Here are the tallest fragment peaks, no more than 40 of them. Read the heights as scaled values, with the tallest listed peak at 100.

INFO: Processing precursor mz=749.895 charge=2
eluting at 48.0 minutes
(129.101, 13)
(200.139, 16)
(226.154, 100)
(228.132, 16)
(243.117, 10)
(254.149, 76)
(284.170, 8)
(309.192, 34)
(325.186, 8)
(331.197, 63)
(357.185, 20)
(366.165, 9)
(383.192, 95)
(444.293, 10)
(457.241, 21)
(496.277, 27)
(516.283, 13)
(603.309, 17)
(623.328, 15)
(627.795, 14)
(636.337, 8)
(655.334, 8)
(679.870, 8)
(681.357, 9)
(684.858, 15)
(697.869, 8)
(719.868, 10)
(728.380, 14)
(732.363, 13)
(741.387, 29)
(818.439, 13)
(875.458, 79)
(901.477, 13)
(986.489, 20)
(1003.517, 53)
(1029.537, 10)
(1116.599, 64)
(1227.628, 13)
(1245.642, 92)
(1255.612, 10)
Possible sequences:
  (+26)-NIELQGSQSGKPSK 0.75
Precursor neutral mass: 1497.775 Da
Peak labels: 331.197 is y3 | 818.439 is y8 | 875.458 is y9 | 1003.517 is y10 | 1116.599 is y11 | 1245.642 is y12 | 623.328 is y12++ | 679.870 is y13++ | 254.149 is b2 | 383.192 is b3 | 496.277 is b4 | 681.357 is b6 | 129.101 is y1-H2O | 986.489 is y10-NH3 | 1227.628 is y12-H2O | 366.165 is b3-NH3 | 226.154 is a2 | 741.387 is p-NH3++

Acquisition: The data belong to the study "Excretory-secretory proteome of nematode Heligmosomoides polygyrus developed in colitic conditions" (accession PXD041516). Source species: Heligmosomoides polygyrus bakeri. Sample details: material: excretory-secretory products; time: L4 stage (6 days post infection). Digestion enzyme: trypsin. Which instrument? LTQ Orbitrap Elite.